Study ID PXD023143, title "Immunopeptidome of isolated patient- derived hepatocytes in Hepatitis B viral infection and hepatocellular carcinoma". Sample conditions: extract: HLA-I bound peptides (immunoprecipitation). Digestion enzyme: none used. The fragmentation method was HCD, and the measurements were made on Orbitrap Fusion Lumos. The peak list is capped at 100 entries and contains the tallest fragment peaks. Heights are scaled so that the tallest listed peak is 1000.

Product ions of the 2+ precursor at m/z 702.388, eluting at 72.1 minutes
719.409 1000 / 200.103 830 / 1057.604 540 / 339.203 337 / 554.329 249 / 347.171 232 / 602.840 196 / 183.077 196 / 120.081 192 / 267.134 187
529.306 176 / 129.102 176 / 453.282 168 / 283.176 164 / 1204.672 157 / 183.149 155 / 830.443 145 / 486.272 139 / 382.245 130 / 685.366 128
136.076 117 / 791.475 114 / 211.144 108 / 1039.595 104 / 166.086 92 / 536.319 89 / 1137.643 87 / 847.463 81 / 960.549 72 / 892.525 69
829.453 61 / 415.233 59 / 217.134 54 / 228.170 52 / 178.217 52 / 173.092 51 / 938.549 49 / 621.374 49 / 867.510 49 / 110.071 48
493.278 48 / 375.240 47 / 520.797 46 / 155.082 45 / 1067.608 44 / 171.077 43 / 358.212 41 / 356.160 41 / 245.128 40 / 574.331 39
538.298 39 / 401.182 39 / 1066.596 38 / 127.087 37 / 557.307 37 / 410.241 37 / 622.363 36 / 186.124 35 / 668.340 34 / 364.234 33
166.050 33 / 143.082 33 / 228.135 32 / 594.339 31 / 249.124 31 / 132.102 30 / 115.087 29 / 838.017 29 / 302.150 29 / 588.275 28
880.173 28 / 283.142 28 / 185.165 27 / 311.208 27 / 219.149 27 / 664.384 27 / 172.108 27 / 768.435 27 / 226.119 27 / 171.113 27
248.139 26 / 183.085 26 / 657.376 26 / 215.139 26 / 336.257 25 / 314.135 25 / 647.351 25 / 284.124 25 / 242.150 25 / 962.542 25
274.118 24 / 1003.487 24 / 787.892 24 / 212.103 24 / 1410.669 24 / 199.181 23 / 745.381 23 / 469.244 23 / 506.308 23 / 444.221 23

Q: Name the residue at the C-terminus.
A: F, phenylalanine.

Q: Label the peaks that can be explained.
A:
m/z 120.081: immonium F
m/z 127.087: int(PG-CO)
m/z 155.082: int(PG)
m/z 166.086: y1
m/z 171.113: int(VA)
m/z 172.108: a2
m/z 173.092: int(AT)
m/z 183.077: b2-NH3
m/z 183.149: int(PL-CO)
m/z 186.124: int(GK)
m/z 200.103: b2
m/z 211.144: int(PL)
m/z 217.134: int(FP-CO)
m/z 226.119: int(QP)
m/z 228.170: int(KV)
m/z 242.150: int(LQ)
m/z 245.128: int(FP)
m/z 249.124: y2-H2O
m/z 267.134: y2
m/z 283.142: int(QPG)
m/z 283.176: int(PGK)
m/z 339.203: int(PLQ)
m/z 347.171: b3
m/z 358.212: int(FPL)
m/z 382.245: int(PGKV)
m/z 415.233: y8-H2O^2+
m/z 444.221: b4
m/z 453.282: int(PGKVA)
m/z 486.272: int(QFPL)
m/z 493.278: int(PLQPG)
m/z 520.797: y10-NH3^2+
m/z 529.306: y10^2+
m/z 554.329: int(PGKVAT)
m/z 557.307: b5
m/z 602.840: y11^2+
m/z 621.374: int(PLQPGK)
m/z 657.376: a6
m/z 668.340: b6-NH3
m/z 685.366: b6
m/z 719.409: y7
m/z 829.453: y8-H2O
m/z 830.443: y8-NH3
m/z 847.463: y8
m/z 960.549: y9
m/z 1039.595: y10-H2O
m/z 1057.604: y10
m/z 1066.596: b10
m/z 1067.608: b10 13C
m/z 1137.643: b11
m/z 1204.672: y11

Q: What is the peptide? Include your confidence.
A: AQFPLQPGKVATF
Probability correct: 99%
Close rivals: none close

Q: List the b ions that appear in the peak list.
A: b2, b3, b4, b5, b6, b10 and b11.